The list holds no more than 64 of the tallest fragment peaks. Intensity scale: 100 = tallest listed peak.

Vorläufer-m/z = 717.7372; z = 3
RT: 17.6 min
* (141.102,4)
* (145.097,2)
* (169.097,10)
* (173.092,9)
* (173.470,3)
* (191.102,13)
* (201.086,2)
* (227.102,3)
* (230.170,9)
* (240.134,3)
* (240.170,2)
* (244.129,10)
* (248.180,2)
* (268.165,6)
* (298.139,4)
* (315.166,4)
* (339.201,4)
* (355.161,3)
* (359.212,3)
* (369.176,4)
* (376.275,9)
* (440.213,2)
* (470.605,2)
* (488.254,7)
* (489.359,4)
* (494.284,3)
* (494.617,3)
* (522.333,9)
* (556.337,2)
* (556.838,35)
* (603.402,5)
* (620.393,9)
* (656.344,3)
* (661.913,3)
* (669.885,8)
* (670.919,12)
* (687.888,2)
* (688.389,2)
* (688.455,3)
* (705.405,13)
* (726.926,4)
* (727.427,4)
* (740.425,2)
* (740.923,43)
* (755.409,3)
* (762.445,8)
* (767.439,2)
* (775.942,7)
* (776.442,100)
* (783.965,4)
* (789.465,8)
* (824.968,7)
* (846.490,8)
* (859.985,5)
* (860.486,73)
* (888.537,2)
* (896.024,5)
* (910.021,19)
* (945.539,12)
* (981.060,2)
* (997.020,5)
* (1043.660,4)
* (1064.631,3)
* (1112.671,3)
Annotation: y2+ +TA 191.102 | b1+ +(+229.16)-E 359.212 | b2+ +E 488.254 | b4+ +PA 656.344 | b5+ +V 755.409 | b6+ +K(+229.16) 1112.671 | b6++ 556.838 | b8++ +PE 669.885 | b9++ +A 705.405 | b10++ +A 740.923 | b11++ +A 776.442 | b12++ +P 824.968 | b13++ +A 860.486 | b14++ +V 910.021 | b15++ +A 945.539 | b16++ +A 981.060 | y2-H2O+ 173.092 | y3-H2O+ 244.129 | y4-H2O+ 315.166 | b11-H2O++ 767.439 | int. PA-CO 141.102 | int. PA 169.097 | int. EA 201.086 | int. EP 227.102 | int. AAP 240.134 | int. PAV 268.165 | int. EPA 298.139 | int. APAV 339.201 | int. PEAA 369.176 | int. PEAAA 440.213 | cleaved tag 230.170
Putative peptide: (+229.16)-EEPAVK(+229.16)PEAAAPAVAATA (prob. 99%)
Mods: a TMT 6/10/11-plex tag on the N-terminus and a TMT 6/10/11-plex tag on K6
Theoretical neutral mass: 2150.1989 Da
Mass error: -4.2 ppm
Source protein: Meiotic expression up-regulated protein 6 PH domain-containing protein (CTHT_0073550, G0SHV9)
Residues: 561-578
Taxon: Chaetomium thermophilum
Measured neutral mass: 2150.190 Da
Residues whose order the peaks leave open: P3-A4, P7-E8, T17-A18

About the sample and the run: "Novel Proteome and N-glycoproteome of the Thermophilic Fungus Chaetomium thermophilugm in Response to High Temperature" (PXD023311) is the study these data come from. Sampled organism(s): Thermochaetoides thermophila. The sample: strain: CGMCC 3.17990; material: mycelium; medium: CCM medium; time: 3 days growth; temperature: 30, 50 and 55 °C mixed in one TMT set; fraction: 6. Digestion protease: trypsin. Fragmentation: HCD; instrument: Q Exactive Plus.